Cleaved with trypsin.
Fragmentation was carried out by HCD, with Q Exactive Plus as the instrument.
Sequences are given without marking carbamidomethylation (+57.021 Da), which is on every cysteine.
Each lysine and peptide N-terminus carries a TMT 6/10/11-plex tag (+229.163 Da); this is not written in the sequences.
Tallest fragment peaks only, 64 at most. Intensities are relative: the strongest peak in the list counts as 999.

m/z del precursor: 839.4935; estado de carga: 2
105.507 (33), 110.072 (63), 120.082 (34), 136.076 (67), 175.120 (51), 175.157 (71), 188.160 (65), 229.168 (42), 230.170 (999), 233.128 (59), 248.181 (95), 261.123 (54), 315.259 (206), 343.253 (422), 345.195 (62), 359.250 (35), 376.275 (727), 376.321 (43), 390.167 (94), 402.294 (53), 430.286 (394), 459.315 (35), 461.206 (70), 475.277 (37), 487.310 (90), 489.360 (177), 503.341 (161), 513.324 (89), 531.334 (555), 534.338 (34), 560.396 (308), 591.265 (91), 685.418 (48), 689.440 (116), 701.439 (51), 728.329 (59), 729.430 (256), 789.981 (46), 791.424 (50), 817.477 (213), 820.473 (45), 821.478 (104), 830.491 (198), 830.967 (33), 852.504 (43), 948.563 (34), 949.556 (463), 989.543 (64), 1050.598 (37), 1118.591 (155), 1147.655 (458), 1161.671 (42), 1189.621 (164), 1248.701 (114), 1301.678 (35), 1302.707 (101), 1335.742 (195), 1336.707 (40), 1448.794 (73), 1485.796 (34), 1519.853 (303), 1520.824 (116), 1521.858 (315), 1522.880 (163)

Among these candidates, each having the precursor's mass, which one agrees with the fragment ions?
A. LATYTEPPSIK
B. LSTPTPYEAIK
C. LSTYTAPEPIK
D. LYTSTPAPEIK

B; LSTPTPYEAIK. Ion types: b and y; matched: 6 for A, 19 for B, 10 for C and 6 for D.

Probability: 99%
Fragment assignments: 376.28: y(1); 489.36: y(2); 560.40: y(3); 689.44: y(4); 852.50: y(5); 949.56: y(6); 475.28: y(6)++; 1050.60: y(7); 1147.66: y(8); 1248.70: y(9); 1335.74: y(10); 343.25: b(1); 430.29: b(2); 531.33: b(3); 729.43: b(5); 989.54: b(7); 1118.59: b(8); 1189.62: b(9); 1302.71: b(10); 359.25: y(1)-NH3; 513.32: b(3)-H2O; 315.26: a(1); 402.29: a(2); 503.34: a(3); 701.44: a(5); 830.49: precursor-H2O++; 233.13: int. PY-CO; 261.12: int. PY; 390.17: int. PYE; 461.21: int. PYEA; 136.08: imm(Y); 230.17: tag ion